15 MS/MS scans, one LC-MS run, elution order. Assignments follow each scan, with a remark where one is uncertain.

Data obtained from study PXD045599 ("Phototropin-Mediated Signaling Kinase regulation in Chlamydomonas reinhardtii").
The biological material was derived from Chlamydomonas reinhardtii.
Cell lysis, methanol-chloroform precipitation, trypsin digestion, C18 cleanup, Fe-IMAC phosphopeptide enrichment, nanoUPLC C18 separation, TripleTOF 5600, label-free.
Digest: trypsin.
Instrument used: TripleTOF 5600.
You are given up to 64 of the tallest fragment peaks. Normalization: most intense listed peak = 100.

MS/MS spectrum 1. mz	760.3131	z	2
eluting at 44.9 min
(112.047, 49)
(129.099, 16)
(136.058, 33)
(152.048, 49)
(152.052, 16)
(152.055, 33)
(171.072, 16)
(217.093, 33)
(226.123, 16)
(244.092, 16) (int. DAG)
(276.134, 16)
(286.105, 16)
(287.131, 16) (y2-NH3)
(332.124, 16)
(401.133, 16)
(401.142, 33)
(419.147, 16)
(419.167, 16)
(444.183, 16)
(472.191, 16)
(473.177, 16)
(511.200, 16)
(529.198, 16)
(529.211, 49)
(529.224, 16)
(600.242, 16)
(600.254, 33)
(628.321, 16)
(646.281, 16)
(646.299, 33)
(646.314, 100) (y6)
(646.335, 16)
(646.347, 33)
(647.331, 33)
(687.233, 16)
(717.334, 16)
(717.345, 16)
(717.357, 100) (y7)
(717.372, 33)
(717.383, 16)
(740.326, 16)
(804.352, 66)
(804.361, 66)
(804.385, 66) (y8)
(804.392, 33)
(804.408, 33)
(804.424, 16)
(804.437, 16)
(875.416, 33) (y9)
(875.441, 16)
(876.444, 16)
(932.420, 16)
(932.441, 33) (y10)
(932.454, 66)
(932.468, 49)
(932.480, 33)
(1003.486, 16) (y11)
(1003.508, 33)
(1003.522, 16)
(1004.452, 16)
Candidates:
* S(ph)SFDAGASAPSGTER 55%
* SS(ph)FDAGASAPSGTER 35%
Too few site-determining ions to place the modification firmly.

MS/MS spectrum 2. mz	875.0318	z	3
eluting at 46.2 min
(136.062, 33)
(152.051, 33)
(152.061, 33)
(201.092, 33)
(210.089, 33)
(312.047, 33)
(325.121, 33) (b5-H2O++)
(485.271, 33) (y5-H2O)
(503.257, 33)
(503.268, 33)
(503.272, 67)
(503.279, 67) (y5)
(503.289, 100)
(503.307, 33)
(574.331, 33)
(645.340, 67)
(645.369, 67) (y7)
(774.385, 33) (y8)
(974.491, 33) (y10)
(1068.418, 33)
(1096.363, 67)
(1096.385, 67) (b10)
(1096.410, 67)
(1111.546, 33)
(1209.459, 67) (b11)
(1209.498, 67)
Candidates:
* VRS(ph)EDEGDGAITS(ph)GDAEEAAPASTK 65%
* VRS(ph)EDEGDGAIT(ph)SGDAEEAAPASTK 25%
Too few site-determining ions to place the modification firmly.

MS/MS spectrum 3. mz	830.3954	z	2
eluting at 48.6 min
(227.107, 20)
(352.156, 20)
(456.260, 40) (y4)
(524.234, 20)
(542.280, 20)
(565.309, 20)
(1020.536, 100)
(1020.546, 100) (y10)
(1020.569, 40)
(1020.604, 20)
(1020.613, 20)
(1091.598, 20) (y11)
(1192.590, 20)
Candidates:
* TGSAAT(ph)APPEVAAPPSR 25%
* TGS(ph)AATAPPEVAAPPSR 25%
* T(ph)GSAATAPPEVAAPPSR 10%
Too few site-determining ions to place the modification firmly.

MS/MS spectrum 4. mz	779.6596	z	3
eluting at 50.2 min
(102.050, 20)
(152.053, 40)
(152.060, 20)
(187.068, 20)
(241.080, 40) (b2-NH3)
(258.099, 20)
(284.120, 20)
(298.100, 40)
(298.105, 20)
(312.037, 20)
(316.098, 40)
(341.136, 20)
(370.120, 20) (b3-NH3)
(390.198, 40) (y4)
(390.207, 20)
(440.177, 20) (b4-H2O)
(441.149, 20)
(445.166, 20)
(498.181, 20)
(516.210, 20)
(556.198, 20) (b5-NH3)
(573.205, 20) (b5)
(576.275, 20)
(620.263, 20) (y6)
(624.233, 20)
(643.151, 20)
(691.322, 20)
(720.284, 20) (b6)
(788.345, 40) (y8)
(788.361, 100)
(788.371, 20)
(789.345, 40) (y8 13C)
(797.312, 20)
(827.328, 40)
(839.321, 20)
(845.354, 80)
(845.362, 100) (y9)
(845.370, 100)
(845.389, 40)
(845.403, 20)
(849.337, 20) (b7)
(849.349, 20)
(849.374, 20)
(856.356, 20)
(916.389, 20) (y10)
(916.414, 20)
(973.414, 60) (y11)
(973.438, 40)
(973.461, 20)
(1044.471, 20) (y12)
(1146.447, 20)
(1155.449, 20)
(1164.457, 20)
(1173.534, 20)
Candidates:
* QEEADFEEGEEAGAGPADDGGEK 90%
Matched intensity: 31%
Residues the ladder does not order: Q1-D5, E8-E11, P16-A17, G20-K23

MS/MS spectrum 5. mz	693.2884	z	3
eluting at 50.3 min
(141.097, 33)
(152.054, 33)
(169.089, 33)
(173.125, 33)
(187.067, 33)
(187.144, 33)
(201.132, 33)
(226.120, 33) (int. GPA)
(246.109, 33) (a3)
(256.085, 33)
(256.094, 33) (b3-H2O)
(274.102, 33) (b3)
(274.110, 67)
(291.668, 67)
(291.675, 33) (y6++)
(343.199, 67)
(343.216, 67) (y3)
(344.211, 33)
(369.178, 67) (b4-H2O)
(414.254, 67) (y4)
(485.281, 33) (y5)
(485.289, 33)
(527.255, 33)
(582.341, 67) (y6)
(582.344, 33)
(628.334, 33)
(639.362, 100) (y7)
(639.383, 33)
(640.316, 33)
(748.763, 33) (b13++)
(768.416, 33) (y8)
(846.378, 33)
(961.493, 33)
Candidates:
* DASLIES(ph)HDM(ox)DEGPAAPAR 55%
* DAS(ph)LIESHDM(ox)DEGPAAPAR 30%
Too few site-determining ions to place the modification firmly.

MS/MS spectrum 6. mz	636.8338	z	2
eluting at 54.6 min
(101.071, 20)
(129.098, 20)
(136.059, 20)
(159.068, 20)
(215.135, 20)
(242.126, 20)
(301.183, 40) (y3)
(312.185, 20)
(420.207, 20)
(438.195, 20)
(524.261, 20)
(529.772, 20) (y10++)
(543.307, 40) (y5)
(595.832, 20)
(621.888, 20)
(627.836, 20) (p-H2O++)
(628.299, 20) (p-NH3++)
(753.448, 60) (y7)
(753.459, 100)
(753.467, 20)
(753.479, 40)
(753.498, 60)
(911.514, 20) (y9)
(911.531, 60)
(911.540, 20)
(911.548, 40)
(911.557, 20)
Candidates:
* VDM(ox)GTPILEGPK 90%
Matched intensity: 27%
Residues the ladder does not order: V1-D2, G4-T5, P6-I7, L8-E9, G10-K12

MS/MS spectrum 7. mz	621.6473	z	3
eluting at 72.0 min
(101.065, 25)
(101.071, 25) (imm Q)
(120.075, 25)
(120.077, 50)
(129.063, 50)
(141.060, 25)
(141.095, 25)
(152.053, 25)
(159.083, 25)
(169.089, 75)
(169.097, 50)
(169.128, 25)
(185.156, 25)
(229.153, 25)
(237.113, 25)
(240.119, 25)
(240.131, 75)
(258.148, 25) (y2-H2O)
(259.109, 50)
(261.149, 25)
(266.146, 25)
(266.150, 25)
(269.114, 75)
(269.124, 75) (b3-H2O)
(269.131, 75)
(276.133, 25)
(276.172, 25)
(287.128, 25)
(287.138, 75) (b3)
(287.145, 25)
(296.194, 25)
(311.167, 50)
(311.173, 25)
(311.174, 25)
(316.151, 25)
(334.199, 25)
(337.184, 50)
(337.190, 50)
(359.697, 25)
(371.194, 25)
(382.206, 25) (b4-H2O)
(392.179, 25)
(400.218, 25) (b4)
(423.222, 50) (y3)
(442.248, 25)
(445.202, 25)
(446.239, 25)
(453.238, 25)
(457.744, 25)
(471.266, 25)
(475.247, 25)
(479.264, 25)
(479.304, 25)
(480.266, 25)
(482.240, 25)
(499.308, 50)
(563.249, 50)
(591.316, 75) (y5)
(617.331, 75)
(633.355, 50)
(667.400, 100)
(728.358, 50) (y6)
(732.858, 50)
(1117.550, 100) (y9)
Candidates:
* GTQLFQAIM(ox)EHPAFEK 90%
Matched intensity: 21%
Residues the ladder does not order: G1-Q3, F5-A7, I8-E10, P12-A13, F14-K16

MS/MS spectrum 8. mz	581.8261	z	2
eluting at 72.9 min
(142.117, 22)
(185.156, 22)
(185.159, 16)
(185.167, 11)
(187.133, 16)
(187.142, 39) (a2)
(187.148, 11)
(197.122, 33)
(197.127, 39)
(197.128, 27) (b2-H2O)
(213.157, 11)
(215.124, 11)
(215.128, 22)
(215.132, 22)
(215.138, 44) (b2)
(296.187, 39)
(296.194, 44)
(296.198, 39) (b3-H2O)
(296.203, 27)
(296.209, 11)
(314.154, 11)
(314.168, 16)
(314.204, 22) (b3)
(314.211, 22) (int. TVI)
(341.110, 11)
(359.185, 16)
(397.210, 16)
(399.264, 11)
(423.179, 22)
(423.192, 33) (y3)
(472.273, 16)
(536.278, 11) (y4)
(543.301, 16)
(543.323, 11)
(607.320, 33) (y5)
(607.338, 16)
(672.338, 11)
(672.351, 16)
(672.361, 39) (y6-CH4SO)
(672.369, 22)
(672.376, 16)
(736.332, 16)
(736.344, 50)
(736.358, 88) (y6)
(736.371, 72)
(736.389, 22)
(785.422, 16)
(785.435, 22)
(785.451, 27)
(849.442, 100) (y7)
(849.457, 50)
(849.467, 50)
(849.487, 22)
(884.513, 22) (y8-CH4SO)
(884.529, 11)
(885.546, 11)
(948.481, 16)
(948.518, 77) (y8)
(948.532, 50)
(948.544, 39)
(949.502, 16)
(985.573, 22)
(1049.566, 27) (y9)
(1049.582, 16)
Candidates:
* ITVIEALM(ox)EK 99%
Matched intensity: 36%
Residues the ladder does not order: M8-K10

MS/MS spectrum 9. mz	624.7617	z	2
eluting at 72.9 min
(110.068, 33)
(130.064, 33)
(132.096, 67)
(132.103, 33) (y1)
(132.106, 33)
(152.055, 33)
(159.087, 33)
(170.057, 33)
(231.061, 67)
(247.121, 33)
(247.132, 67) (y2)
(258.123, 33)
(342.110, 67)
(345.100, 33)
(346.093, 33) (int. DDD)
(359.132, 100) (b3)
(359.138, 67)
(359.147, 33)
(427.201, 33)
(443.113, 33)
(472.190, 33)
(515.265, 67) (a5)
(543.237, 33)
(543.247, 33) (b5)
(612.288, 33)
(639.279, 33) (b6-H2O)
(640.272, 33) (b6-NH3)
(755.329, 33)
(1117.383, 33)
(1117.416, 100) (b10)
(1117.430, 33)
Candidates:
* WGDLANDDDDL 90%
Matched intensity: 37%
Residues the ladder does not order: W1-D3, L4-A5, N6-D9

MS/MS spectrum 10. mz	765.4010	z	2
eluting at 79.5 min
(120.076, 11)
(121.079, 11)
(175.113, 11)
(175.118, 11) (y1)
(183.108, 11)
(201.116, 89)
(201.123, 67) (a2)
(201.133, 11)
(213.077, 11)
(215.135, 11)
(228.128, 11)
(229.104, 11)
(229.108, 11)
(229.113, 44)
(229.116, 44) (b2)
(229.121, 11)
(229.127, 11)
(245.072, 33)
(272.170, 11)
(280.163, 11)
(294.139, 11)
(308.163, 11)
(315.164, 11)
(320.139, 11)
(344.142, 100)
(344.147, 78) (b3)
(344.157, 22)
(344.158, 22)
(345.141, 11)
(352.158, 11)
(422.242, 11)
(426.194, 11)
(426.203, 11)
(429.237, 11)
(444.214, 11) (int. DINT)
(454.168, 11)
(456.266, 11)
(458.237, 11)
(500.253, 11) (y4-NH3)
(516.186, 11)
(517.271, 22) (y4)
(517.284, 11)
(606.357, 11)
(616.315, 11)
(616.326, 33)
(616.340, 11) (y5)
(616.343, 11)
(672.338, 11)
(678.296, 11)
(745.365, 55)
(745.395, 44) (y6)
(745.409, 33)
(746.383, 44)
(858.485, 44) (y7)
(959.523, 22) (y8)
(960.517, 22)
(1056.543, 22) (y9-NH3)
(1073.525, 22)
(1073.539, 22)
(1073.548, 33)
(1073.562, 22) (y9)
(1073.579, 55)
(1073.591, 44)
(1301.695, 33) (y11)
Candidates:
* DIDINTLEVNLDR 99%
Matched intensity: 30%
Residues the ladder does not order: D1-I2, N10-D12

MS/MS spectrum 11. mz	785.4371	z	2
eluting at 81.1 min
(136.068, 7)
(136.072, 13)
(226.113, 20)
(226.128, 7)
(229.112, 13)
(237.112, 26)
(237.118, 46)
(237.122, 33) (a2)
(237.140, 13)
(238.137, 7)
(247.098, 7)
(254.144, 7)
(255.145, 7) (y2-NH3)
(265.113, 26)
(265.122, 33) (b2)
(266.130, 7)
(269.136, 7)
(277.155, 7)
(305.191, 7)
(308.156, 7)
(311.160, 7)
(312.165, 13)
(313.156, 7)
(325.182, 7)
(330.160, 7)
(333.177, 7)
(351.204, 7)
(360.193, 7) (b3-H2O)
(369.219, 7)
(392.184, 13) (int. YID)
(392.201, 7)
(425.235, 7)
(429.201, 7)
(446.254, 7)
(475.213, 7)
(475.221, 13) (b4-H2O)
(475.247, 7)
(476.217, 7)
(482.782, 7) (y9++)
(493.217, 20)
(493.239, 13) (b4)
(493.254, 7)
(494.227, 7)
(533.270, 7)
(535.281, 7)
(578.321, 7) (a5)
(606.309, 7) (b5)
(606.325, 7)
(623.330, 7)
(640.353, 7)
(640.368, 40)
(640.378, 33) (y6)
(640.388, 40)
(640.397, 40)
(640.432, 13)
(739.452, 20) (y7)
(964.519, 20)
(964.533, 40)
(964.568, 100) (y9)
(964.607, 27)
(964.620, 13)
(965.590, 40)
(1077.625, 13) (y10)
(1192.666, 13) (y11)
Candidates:
* TYIDLPQVPALSPR 90%
Matched intensity: 32%
Residues the ladder does not order: T1-Y2, P6-Q7, P9-R14

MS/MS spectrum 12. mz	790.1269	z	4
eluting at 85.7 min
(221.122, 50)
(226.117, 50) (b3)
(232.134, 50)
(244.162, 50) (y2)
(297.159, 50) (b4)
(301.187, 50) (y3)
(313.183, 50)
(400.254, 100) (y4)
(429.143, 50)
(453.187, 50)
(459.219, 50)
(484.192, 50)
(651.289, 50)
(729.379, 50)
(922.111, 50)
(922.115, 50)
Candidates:
* AGPAGSYS(ph)GEWDKLSVEEIDEWRDVGPK 20%
* AGPAGSYSGEWDKLS(ph)VEEIDEWRDVGPK 20%
* AGPAGS(ph)YSGEWDKLSVEEIDEWRDVGPK 15%
* AGPAGSY(ph)SGEWDKLSVEEIDEWRDVGPK 5%
Too few site-determining ions to place the modification firmly.

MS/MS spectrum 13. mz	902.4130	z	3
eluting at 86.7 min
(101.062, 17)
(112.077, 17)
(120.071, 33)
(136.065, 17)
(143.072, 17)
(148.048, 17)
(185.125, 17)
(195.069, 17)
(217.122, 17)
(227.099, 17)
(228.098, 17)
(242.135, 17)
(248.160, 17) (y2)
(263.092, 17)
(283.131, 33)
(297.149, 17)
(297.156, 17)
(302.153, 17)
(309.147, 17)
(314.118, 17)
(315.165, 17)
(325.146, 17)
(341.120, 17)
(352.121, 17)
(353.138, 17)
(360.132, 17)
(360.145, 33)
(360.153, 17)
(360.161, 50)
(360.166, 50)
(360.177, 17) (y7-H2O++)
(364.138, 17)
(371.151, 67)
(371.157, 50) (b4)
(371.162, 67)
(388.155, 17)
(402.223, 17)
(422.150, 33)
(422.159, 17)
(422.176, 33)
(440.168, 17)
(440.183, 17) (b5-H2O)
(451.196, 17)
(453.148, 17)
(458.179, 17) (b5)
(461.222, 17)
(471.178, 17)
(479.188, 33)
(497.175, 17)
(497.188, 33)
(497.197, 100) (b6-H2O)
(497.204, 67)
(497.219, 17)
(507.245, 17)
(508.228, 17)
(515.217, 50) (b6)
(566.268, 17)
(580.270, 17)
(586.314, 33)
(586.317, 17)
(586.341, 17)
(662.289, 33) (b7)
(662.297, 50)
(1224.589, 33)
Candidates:
* (pyro)-QTGTSGFINSFPFDPAGM(ox)NSPSM(ox)ATK 60%

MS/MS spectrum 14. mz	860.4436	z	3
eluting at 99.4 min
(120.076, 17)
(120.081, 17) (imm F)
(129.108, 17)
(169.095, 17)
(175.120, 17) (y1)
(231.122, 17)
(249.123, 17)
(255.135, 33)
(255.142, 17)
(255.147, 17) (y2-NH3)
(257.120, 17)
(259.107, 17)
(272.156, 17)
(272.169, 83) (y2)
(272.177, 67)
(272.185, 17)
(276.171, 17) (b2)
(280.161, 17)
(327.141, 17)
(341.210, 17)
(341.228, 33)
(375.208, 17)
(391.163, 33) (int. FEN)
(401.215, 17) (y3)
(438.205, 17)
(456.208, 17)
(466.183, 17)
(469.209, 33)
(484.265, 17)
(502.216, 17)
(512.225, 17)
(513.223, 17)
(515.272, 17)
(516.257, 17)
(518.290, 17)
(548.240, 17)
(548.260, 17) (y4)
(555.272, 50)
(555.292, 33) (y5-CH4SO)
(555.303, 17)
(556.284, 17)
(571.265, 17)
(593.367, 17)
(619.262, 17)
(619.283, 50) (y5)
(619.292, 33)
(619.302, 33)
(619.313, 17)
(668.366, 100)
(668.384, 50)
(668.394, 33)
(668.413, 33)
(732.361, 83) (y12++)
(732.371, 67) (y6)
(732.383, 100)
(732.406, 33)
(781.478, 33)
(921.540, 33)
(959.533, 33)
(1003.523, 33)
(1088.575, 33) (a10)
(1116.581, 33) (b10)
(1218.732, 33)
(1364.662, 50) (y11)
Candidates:
* FKENDIQGALVEFENIIAM(ox)EPR 90%
Matched intensity: 30%
Residues the ladder does not order: F1-K2, E3-L10, E12-I16

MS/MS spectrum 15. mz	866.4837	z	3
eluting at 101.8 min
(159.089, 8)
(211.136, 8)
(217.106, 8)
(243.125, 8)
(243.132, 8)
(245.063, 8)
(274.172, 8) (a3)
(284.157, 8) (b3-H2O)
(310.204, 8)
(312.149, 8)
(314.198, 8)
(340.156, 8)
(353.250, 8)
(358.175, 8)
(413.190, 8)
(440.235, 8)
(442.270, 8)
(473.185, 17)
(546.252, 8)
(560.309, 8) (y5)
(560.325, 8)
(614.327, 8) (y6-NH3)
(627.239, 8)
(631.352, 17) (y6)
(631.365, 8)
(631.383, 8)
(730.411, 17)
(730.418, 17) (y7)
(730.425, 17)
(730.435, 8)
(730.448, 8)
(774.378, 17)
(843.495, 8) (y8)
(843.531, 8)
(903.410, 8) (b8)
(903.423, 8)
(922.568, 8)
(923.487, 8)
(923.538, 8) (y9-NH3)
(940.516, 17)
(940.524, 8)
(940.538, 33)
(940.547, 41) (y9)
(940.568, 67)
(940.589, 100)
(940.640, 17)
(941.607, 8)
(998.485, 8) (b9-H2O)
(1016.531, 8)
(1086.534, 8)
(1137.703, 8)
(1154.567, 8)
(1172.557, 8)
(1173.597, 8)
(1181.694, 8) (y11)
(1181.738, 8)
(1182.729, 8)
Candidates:
* TSIEDLDELSSLLQIPLVAGTINR 90%
Matched intensity: 20%
Residues the ladder does not order: T1-E8, L9-L13, Q14-I15, G20-R24